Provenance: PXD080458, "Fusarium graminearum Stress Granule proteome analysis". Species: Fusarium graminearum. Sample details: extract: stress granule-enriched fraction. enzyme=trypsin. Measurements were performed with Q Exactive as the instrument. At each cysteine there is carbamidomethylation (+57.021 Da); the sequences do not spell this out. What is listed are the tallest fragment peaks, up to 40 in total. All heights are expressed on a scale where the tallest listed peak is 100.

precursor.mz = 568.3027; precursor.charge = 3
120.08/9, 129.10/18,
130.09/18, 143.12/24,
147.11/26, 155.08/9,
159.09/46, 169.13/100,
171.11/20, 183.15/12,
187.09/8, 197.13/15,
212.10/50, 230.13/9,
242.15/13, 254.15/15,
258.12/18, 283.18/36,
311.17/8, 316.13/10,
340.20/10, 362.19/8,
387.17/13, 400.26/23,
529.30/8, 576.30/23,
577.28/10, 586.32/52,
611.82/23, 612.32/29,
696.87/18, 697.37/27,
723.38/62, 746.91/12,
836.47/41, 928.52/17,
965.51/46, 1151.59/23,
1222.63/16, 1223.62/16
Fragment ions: [(147.11, "y1 +K"), (400.26, "y4 +GPV"), (529.30, "y5 +E"), (586.32, "y6 +G"), (723.38, "y7 +H"), (362.19, "y7^2+"), (836.47, "y8 +I"), (965.51, "y9 +E"), (1151.59, "y10 +W"), (576.30, "y10^2+"), (1222.63, "y11 +A"), (611.82, "y11^2+"), (696.87, "y13^2+ +GI"), (212.10, "b3 +GGP"), (311.17, "b4 +V"), (129.10, "y1-18"), (130.09, "y1-17"), (283.18, "a4"), (143.12, "internal-GI-28"), (155.08, "internal-GP"), (169.13, "internal-PV-28"), (171.11, "internal-GI"), (197.13, "internal-PV"), (230.13, "internal-AW-28"), (242.15, "internal-GIA"), (254.15, "internal-GPV"), (258.12, "internal-AW"), (316.13, "internal-WE"), (387.17, "internal-AWE"), (159.09, "W immonium"), (612.32, "y11^2+ iso1"), (697.37, "y13^2+ iso1"), (1223.62, "y11 iso1")]
Proposed peptide: GGPVGIAWEIHGEGPVK
Assignment confidence: confident, 99%
PTMs: none
Calculated monoisotopic mass: 1701.8839 Da
Mass error: +1.4 ppm
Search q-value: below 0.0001
From protein: AB hydrolase-1 domain-containing protein (FUG_LOCUS392069, A0A2H3G4D6)
Taxon: Gibberella zeae